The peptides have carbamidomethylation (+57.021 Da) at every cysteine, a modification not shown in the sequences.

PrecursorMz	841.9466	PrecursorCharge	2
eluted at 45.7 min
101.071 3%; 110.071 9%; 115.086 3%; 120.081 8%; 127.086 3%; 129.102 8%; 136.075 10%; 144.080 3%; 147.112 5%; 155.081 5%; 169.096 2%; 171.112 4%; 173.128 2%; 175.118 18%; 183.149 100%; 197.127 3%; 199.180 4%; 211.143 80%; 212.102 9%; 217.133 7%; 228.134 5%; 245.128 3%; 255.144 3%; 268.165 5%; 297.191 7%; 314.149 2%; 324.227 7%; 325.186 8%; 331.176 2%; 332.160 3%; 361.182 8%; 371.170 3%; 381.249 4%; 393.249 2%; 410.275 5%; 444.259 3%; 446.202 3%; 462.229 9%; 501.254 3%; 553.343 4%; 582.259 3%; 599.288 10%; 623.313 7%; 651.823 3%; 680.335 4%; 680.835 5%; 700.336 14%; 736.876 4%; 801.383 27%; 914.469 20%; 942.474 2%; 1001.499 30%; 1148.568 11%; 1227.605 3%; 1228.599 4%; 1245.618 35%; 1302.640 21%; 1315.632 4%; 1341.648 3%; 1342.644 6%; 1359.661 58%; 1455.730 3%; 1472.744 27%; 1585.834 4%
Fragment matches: 175.118 = y1, 361.182 = y3, 462.229 = y4, 599.288 = y5, 700.336 = y6, 801.383 = y7, 914.469 = y8, 1001.499 = y9, 501.254 = y9^2+, 1148.568 = y10, 1245.618 = y11, 623.313 = y11^2+, 1302.640 = y12, 651.823 = y12^2+, 1359.661 = y13, 680.335 = y13^2+, 1472.744 = y14, 736.876 = y14^2+, 1585.834 = y15, 211.143 = b2, 324.227 = b3, 381.249 = b4, 582.259 = y5-NH3, 1227.605 = y11-H2O, 1228.599 = y11-NH3, 1341.648 = y13-H2O, 1342.644 = y13-NH3, 1455.730 = y14-NH3, 183.149 = a2, 127.086 = internal GP-CO, 155.081 = internal GP, 171.112 = internal LG, 212.102 = internal GGP, 217.133 = internal PF-CO, 228.134 = internal LGG, 245.128 = internal PF, 314.149 = internal PFS-H2O, 325.186 = internal LGGP, 332.160 = internal PFS, 110.071 = imm(H), 120.081 = imm(F), 680.835 = y13^2+ isotope
Leading candidate: PLLGGPFSLTTHTGER (confidence 99%)
Chemical formula: C75H119N21O23
Explained intensity: 87%
Source protein: Protein SCO1 homolog, mitochondrial (SCO1, O75880)
Species: Homo sapiens
Neutral mass: 1681.879 Da

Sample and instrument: Sample source (organism): Homo sapiens. The sample: clinical group: histologically normal; time: fetal; material: placenta; extract: SDS-PAGE gel protein fractionation; method: gel fractionation, LTQ Orbitrap Velos; fraction: 18. The proteins had been digested by trypsin. Dissociation method: HCD.